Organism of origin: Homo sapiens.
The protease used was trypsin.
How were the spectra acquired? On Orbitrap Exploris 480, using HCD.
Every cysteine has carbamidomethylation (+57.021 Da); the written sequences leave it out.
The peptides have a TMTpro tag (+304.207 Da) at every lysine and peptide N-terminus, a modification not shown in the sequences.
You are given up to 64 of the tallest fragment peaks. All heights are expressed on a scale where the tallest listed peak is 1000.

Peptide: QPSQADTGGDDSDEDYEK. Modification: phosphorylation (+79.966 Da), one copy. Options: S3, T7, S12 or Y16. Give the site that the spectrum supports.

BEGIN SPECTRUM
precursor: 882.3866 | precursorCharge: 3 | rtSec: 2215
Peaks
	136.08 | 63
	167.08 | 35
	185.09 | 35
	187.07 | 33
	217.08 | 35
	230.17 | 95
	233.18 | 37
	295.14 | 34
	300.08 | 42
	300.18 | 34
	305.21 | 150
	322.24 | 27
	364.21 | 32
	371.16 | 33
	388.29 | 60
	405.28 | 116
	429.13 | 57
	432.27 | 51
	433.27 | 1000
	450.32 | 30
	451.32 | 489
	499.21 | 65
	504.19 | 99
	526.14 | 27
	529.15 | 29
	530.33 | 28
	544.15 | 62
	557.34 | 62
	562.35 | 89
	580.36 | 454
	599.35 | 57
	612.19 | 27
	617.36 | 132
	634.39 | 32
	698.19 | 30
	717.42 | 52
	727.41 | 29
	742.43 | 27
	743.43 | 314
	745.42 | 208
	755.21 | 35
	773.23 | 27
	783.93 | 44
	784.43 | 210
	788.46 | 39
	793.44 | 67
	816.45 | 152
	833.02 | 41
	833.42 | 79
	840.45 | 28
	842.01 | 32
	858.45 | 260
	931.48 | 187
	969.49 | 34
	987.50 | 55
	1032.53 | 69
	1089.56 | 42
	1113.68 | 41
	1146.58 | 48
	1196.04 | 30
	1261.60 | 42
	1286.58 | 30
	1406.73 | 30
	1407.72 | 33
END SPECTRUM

The modified residue is S12: QPSQADTGGDDS[Phospho]DEDYEK. Putting the modification on S12 matches y3 at 743.43, y4 at 858.45 and y5 at 987.50; putting it on Y16 does not. b7 at 1032.53, b8 at 1089.56 and b9 at 1146.58: consistent with S12, not with T7. The ion evidence from b4 at 745.42, b5 at 816.45 and b6 at 931.48 matches a modified S12 and not a modification on S3.

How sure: secure
Marked peaks: 433.27 is b1, 451.32 is y1, 580.36 is y2, 743.43 is y3, 858.45 is y4, 745.42 is b4, 931.48 is b6, 816.45 is b5, 305.21 is whole tag, 617.36 is b3, 405.28 is a1, 562.35 is y2-H2O, 1032.53 is b7, 499.21 is int. PSQAD, 136.08 is Imm-Y, 599.35 is b3-H2O, 987.50 is y5, 717.42 is a4, 1146.58 is b9, 1089.56 is b8, 1261.60 is b10, 788.46 is a5, 185.09 is int. PS, 167.08 is int. PS-H2O, 217.08 is int. DT, 969.49 is y5-H2O, 187.07 is int. AD, 1286.58 is y8-H3PO4, 727.41 is b4-H2O, 840.45 is y4-H2O, 530.33 is b2